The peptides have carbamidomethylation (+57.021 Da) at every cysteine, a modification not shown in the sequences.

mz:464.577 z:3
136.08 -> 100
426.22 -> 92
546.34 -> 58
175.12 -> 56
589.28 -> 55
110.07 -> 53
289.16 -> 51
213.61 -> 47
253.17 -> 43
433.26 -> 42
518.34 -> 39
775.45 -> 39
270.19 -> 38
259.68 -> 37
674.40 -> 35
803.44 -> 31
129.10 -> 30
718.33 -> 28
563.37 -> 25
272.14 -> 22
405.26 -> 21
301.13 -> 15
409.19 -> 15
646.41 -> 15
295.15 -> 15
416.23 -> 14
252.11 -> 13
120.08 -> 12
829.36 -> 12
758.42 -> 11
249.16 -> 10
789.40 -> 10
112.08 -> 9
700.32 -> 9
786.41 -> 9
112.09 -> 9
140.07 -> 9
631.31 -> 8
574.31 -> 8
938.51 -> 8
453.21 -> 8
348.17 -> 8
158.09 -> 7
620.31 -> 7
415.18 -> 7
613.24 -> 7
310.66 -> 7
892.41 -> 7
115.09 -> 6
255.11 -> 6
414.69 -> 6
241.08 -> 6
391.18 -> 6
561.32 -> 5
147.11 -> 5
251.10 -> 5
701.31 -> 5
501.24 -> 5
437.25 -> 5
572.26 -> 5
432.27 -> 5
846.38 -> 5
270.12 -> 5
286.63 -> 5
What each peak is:
- y1 +R, 175.12
- y2 +N, 289.16
- y3 +H, 426.22
- y3^2+, 213.61
- y4 +Y, 589.28
- y4^2+, 295.15
- y5 +E, 718.33
- b2 +IR, 270.19
- b3 +Y, 433.26
- b4 +L, 546.34
- b5 +Q, 674.40
- b6 +E, 803.44
- y1-17, 158.09
- y2-17, 272.14
- y3-17, 409.19
- y4-17, 572.26
- y4-17^2+, 286.63
- y5-18, 700.32
- y5-17, 701.31
- y6-17, 829.36
- y6-18^2+, 414.69
- y9-17^2+, 631.31
- b2-17, 253.17
- b3-17, 416.23
- b6-17, 786.41
- a3, 405.26
- a4, 518.34
- a6, 775.45
- int(HN), 252.11
- int(YH), 301.13
- int(RYLQ), 561.32
- Imm-H, 110.07
- Imm-R-17, 112.09
- Imm-Y, 136.08
Match: IRYLQEYHNR, 0.99
Theoretical neutral mass: 1390.7106 Da | Stretches of unproven order: I1-R2

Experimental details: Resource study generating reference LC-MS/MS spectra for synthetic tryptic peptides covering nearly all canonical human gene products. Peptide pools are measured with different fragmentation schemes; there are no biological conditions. Ions fragmented via HCD. No biological sample was used; the peptides were synthesised.